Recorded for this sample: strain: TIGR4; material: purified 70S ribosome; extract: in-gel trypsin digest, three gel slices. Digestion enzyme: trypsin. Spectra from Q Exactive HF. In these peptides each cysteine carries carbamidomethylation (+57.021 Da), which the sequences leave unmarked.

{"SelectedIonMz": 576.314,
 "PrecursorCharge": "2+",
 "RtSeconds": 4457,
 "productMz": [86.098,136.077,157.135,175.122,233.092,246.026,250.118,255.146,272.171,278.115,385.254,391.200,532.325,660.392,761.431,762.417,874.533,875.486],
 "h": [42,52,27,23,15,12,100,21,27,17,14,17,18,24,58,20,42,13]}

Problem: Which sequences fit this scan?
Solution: NYLTQFIPR [high]

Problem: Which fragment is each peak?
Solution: {"86.10": "imm L/I", "136.08": "imm Y", "175.12": "y1", "250.12": "a2", "255.15": "y2-NH3", "272.17": "y2", "278.12": "b2", "385.25": "y3", "391.20": "b3", "532.33": "y4", "660.39": "y5", "761.43": "y6"}

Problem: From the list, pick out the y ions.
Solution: y1, y2, y3, y4, y5 and y6.

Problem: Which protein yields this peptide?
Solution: Membrane protein (SP_1505, A0A0H2UQZ2), residues 207 to 215.

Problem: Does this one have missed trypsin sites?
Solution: Count: 0.

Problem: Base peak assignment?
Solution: m/z 250.118 is identified as a2, representing the first 2 residues (NY), charge 1+, minus CO.